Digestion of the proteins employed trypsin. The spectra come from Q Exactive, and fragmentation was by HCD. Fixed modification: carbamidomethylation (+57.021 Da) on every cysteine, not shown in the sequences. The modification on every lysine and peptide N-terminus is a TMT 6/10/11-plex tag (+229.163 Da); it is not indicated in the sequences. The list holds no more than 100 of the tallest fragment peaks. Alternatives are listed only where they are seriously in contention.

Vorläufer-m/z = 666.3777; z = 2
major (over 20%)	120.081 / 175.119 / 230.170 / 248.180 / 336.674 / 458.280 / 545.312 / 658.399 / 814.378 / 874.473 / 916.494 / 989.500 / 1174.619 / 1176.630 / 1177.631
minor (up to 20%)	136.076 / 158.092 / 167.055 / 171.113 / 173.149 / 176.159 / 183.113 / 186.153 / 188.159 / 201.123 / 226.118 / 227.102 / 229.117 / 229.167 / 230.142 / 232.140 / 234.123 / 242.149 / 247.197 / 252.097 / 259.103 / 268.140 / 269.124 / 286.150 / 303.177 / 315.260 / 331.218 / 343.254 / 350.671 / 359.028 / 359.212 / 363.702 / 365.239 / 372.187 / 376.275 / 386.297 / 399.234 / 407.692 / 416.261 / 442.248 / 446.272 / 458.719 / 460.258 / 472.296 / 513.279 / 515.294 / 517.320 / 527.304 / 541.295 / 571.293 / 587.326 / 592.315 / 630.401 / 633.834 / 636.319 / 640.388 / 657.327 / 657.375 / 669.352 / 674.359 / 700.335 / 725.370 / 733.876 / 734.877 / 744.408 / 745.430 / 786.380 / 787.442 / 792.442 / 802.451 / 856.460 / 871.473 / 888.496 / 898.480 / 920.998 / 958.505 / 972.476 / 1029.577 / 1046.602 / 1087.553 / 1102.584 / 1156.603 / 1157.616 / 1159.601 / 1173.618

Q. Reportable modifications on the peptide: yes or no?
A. No, there is none to report.

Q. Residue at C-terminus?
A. Arginine, symbol R.

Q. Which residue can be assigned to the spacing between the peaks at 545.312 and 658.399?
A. The residue matching the gap of 113.087 is leucine or isoleucine (L/I), residue mass 113.084.

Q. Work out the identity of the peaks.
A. 175.119: y(1) +R, 303.177: y(2) +Q, 416.261: y(3) +L, 587.326: y(5) +GN, 674.359: y(6) +S, 787.442: y(7) +I, 874.473: y(8) +S, 989.500: y(9) +D, 343.254: b(1) +L, 458.280: b(2) +D, 545.312: b(3) +S, 658.399: b(4) +I, 745.430: b(5) +S, 802.451: b(6) +G, 916.494: b(7) +N, 1029.577: b(8) +L, 158.092: y(1)-NH3, 286.150: y(2)-NH3, 399.234: y(3)-NH3, 513.279: y(4)-NH3, 657.327: y(6)-NH3, 856.460: y(8)-H2O, 972.476: y(9)-NH3, 527.304: b(3)-H2O, 640.388: b(4)-H2O, 898.480: b(7)-H2O, 315.260: a(1), 517.320: a(3), 630.401: a(4), 888.496: a(7), 657.375: precursor-H2O²⁺, 183.113: int SI-H2O, 201.123: int SI, 242.149: int LQ, 259.103: int SGN, 372.187: int ISGN, 230.170: cleaved tag

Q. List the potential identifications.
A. LDSISGNLQR
Confidence: 99%
Other contenders: none close

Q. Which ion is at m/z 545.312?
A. The identity of the m/z 545.312 peak is b(3): the first 3 residues (LDS), charge 1+.

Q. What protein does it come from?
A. EMILIN-2 (EMILIN2, Q9BXX0), residues 716 to 725.